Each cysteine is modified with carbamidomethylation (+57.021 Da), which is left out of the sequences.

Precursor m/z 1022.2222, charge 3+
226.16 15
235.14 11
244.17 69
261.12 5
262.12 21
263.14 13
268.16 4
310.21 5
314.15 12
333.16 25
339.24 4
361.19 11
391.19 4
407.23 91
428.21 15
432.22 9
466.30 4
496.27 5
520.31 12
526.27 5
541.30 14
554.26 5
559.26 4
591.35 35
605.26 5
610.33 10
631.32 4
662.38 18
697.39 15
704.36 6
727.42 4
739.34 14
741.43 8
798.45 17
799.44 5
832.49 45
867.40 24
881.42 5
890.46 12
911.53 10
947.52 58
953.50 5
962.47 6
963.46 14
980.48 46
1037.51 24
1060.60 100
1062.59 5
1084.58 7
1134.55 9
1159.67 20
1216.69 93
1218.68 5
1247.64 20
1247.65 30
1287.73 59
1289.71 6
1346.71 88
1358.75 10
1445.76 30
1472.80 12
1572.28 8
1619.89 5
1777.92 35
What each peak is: {"244.17": "y2 +PK", "407.23": "y3 +Y", "520.31": "y4 +I", "591.35": "y5 +A", "662.38": "y6 +A", "832.49": "y8 +GL", "947.52": "y9 +D", "1060.60": "y10 +I", "1159.67": "y11 +V", "1216.69": "y12 +G", "1287.73": "y13 +A", "1472.80": "y15 +NA", "1619.89": "y16 +F", "263.14": "b2 +VY", "554.26": "b5 +SGF", "739.34": "b7 +GQ", "867.40": "b8 +Q", "980.48": "b9 +L", "1037.51": "b10 +G", "1134.55": "b11 +P", "1247.64": "b12 +I", "1346.71": "b13 +V", "1445.76": "b14 +V", "1777.92": "b17 +FNA", "226.16": "y2-18", "1218.68": "y24-18^2+", "962.47": "b9-18", "963.46": "b9-17", "235.14": "a2", "526.27": "a5", "261.12": "internal-YP", "262.12": "internal-FN", "268.16": "internal-LGP", "310.21": "internal-PIV", "314.15": "internal-GQQ", "333.16": "internal-FGQ", "361.19": "internal-VFN", "432.22": "internal-VFNA"}
Ranked matches:
1. VYSGFGQQLGPIVVFNAAGVIDGLAAIYPK [confident, 99%]
Mods: none; Calculated monoisotopic mass: 3063.6433 Da; Error: +0.5 ppm; Share of listed intensity explained: 83%; Bond coverage: 22 of 29

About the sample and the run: The sample material stems from Verticillium dahliae JR2. Sample conditions: strain: JR2; material: mycelium; medium: simulated xylem medium; time: 2 days; extract: GFP pull-down eluate. The enzyme used for digestion was trypsin. Instrument: Q Exactive HF. Multiply charged fragments may be listed at their singly charged m/z, since the data were charge-deconvoluted.